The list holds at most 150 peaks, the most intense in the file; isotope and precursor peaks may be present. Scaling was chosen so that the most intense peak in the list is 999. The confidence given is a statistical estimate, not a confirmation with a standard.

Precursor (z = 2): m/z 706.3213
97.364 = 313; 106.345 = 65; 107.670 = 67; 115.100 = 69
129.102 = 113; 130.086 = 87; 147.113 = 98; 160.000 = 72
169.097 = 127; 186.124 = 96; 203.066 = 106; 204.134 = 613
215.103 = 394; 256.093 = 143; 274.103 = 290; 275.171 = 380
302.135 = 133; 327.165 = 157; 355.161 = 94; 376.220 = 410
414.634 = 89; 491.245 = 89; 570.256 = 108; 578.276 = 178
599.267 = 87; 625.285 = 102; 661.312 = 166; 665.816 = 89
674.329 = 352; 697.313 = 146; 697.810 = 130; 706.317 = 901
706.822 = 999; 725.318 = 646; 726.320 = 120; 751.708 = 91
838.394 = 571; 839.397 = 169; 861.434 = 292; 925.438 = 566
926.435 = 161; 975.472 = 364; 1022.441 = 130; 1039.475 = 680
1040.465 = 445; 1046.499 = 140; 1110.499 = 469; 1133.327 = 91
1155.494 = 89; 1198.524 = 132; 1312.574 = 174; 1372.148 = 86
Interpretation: VN[Deamidated]SANSLM[Oxidation]SDTAGK
Match probability: 0.99
Mods: deamidation on N2 and oxidation on M8; Molecular formula: C55H94N16O25S; Error: -1.2 ppm; Intensity explained: 64%; Backbone bonds with an ion: 13 of 13; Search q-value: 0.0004; Organism: Paracoccus denitrificans; Measured neutral mass: 1410.628 Da; Stretches of unproven order: none
Labelled peaks: 129.102 y1-H2O | 130.086 y1-NH3 | 147.113 y1 | 186.124 y2-H2O | 203.066 internal N[Deamidated]S | 204.134 y2 | 215.103 b2 | 256.093 internal N[Deamidated]SA-H2O | 274.103 internal N[Deamidated]SA | 275.171 y3 | 302.135 b3 | 355.161 b4-H2O | 376.220 y4 | 491.245 y5 | 578.276 y6 | 599.267 y12^2 | 661.312 y7-CH4SO | 697.313 precursor-H2O^2 | 697.810 precursor-H2O^2 iso1 | 725.318 y7 | 726.320 y7 iso1 | 838.394 y8 | 839.397 y8 iso1 | 861.434 y9-CH4SO | 925.438 y9 | 926.435 y9 iso1 | 975.472 y10-CH4SO | 1022.441 y10-NH3 | 1039.475 y10 | 1110.499 y11 | 1312.574 y13

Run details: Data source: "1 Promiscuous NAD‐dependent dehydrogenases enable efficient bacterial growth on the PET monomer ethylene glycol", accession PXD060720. Derived from Paracoccus denitrificans SD1. Sample details: material: cells. Enzymatic digestion was performed using trypsin. Acquisition details: instrument Orbitrap Exploris 480, fragmentation HCD.